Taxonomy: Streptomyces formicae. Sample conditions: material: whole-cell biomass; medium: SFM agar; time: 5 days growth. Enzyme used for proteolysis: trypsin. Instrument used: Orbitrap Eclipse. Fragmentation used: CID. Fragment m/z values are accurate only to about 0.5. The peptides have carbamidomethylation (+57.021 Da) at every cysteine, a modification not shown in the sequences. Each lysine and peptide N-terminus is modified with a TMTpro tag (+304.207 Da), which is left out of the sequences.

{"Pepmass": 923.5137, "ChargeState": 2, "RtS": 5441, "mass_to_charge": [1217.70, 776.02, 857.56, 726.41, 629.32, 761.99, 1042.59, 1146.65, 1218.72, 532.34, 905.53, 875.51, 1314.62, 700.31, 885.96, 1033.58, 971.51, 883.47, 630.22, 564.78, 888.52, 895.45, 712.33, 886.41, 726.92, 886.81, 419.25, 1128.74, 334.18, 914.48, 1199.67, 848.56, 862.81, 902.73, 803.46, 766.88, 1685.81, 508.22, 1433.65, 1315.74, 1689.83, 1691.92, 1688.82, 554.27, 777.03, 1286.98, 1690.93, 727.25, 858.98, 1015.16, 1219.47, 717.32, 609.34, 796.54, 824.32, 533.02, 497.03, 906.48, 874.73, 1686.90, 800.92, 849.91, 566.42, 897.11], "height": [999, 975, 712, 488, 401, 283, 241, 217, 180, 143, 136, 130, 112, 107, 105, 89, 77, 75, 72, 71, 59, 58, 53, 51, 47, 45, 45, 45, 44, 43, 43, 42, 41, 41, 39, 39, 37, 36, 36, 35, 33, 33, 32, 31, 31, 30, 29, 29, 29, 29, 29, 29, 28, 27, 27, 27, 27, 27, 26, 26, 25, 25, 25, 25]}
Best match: NLPFVGTLAPHVYGG
ID confidence: 99%
Intensity explained: 67%
Backbone bonds with an ion: 10 of 14
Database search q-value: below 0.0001
Precursor neutral mass: 1845.013 Da
Order not fixed by the main ion series: F4-V5, G6-T7, P10-H11, Y13-G14
Interpreted peaks: y6 at 629.32; y7 at 700.31; y10 at 971.51; y12++ at 609.34; y13 at 1314.62; b1 at 419.25; b2 at 532.34; b5 at 875.51; b7 at 1033.58; b8 at 1146.65; b11++ at 726.41; b12++ at 776.02; b14++ at 885.96; b8-H2O at 1128.74; b5-H2O or b13++ at 857.56; y12 or b9 at 1217.70; y6 M+1 at 630.22; y13 M+1 at 1315.74